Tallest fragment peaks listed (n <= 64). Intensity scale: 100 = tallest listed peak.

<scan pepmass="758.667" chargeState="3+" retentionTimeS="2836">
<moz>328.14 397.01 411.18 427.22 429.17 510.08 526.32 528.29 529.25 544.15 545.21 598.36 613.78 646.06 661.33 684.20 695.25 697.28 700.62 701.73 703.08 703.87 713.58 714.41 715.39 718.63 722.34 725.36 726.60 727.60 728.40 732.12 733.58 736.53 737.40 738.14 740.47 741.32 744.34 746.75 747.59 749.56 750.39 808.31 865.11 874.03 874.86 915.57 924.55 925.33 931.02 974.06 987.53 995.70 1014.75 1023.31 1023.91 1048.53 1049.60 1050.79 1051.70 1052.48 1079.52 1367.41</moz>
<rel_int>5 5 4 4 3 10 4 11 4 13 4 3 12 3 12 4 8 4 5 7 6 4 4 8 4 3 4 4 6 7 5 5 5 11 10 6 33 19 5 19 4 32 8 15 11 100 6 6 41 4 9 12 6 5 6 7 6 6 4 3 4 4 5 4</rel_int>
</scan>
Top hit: VEVVTPEDYM(+31.99)GDVM(+15.99)GDLNSR
Posterior probability: 0.40
Other contenders: -
Ions assigned: b3 (328.14) | b4 (427.22) | b5 (528.29) | b5 iso1 (529.25) | b10++ (598.36) | y6 (661.33) | b7-H2O (736.53) | y7 (808.31) | y15-H2O++ (865.11) | y15++ (874.03) | y16++ (924.55) | y17++ (974.06) | y10 (1079.52) | b12 (1367.41)

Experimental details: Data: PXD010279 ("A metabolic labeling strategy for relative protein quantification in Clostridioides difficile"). The sample material stems from Clostridioides difficile 630. Sample conditions: strain: 630Δerm; material: cells; extract: cytosolic protein fraction; medium: brain heart infusion (BHI) complex medium; time: early stationary phase; internal standard: 15N-labelled cells grown on 15N-CDCM. Proteins were subjected to digestion with trypsin. Setup: LTQ Orbitrap Velos, CID. The fragment scans are low resolution (about ±0.5 m/z).